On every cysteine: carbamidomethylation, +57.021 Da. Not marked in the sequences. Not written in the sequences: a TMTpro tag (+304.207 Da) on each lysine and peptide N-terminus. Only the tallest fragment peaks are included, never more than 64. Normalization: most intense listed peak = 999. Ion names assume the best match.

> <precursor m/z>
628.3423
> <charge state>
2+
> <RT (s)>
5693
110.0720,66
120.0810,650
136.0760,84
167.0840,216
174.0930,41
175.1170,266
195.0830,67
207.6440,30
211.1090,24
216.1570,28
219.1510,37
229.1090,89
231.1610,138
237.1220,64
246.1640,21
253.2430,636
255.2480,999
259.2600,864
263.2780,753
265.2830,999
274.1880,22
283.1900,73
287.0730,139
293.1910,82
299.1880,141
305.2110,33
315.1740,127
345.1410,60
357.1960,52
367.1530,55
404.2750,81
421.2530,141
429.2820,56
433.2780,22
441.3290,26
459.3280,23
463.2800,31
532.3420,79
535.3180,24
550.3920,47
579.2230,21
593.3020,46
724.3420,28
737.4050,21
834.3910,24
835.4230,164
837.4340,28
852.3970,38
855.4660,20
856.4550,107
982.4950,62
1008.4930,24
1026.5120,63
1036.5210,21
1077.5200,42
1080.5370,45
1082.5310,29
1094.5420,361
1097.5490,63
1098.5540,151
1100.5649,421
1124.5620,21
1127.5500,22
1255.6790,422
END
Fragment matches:
175.1170: y1 +R
274.1880: y2 +V
421.2530: y3 +F
593.3020: y5 +GD
724.3420: y6 +M
852.3970: y7 +Q
404.2750: b1 +V
532.3420: b2 +Q
835.4230: b5 +MGD
982.4950: b6 +F
834.3910: y7-H2O
1255.6790: precursor
120.0810: F immonium
305.2110: cleaved tag
Possible sequences: {"VQMGDFVR": "70%"}

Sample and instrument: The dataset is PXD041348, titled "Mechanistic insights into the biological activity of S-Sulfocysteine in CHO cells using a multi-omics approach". Source organism: Cricetulus griseus. The sample: run type: fraction series; strain: CHO-K1 GS; material: cells; extract: tryptic peptides, high pH reversed-phase fraction; fraction: fraction 3. Proteins were cut into peptides with trypsin. The experiment used timsTOF Pro as its mass spectrometer.